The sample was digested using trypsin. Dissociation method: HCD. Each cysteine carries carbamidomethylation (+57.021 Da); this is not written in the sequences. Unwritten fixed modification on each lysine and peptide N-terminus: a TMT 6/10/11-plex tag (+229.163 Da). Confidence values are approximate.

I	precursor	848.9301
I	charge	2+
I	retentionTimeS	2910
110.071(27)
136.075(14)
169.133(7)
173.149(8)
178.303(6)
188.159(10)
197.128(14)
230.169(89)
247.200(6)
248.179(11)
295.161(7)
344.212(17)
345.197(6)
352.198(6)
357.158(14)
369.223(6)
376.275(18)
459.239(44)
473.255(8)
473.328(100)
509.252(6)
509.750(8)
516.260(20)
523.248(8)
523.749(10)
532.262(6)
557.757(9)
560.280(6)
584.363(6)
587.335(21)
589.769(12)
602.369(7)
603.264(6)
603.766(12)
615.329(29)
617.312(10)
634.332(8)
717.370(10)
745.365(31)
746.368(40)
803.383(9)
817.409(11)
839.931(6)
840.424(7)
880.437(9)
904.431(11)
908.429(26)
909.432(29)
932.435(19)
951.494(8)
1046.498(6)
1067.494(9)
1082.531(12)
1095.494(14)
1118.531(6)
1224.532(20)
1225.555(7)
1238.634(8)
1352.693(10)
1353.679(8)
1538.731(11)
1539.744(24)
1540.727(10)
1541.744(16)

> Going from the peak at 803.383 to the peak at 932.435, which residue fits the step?
It works out to 129.052, which fits glutamate (E) (residue mass 129.043).

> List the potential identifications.
NDGVMGEYEPK (99%)

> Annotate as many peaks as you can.
- y2, 473.328
- intact tag, 230.169
- b2, 459.239
- b5, 746.368
- b4, 615.329
- a4, 587.335
- b9, 1224.532
- b3, 516.260
- b7, 932.435
- y1, 376.275
- b1, 344.212
- b8, 1095.494
- Y immonium, 136.075
- y7, 1082.531
- a7, 904.431
- b6, 803.383
- a8, 1067.494
- y9, 1238.634
- y6, 951.494
- y3, 602.369
- prec-NH3++, 840.424
- prec-H2O++, 839.931
- y3-H2O, 584.363

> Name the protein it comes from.
Contactin-4 (CNTN4, Q8IWV2, Homo sapiens), residues 216 to 226 (not unique: other genes encoding it, 3).

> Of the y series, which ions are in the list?
y1, y2, y3, y6, y7 and y9.